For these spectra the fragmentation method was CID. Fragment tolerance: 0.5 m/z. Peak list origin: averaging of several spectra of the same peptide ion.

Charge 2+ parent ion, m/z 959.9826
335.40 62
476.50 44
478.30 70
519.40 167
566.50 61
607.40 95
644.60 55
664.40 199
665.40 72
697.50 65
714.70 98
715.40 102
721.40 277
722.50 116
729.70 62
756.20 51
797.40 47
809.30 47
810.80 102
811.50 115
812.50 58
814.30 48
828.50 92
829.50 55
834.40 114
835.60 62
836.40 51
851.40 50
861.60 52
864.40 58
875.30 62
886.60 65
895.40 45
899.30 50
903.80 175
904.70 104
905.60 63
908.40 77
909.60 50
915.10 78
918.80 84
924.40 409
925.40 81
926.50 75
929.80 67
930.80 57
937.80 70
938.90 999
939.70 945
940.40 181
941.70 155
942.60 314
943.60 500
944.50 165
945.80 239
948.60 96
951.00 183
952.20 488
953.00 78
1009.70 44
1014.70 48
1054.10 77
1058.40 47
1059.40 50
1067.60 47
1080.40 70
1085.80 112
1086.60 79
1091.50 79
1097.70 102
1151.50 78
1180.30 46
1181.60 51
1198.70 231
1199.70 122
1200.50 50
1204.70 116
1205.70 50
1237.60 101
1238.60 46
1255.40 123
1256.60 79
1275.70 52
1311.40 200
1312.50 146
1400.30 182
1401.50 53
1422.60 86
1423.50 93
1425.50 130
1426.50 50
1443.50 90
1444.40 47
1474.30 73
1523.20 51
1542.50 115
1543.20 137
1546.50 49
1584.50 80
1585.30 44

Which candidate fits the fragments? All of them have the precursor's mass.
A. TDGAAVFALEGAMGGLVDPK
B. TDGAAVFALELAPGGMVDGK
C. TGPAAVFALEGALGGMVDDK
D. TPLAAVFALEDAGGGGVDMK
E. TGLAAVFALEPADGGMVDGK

(C)
The number of matched b and y ions is 2 for A, 3 for B, 22 for C, 3 for D and 2 for E.

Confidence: 0.99
Fragment ions: {"y7": 721.40, "b13": 1198.70, "y6": 664.40, "prec-H2O++": 951.00, "b13 M+1": 1199.70, "y12": 1204.70, "y7 M+1": 722.50, "b9-NH3": 811.50, "y8": 834.40, "b8": 715.40, "y5": 607.40, "b9": 828.50, "y11": 1091.50, "y6 M+1": 665.40, "b8-H2O": 697.50, "y8 M+1": 835.60, "b9-NH3 M+1": 812.50, "b9 M+1": 829.50, "y13": 1275.70, "y12 M+1": 1205.70, "b11": 1014.70, "b12-H2O": 1067.60}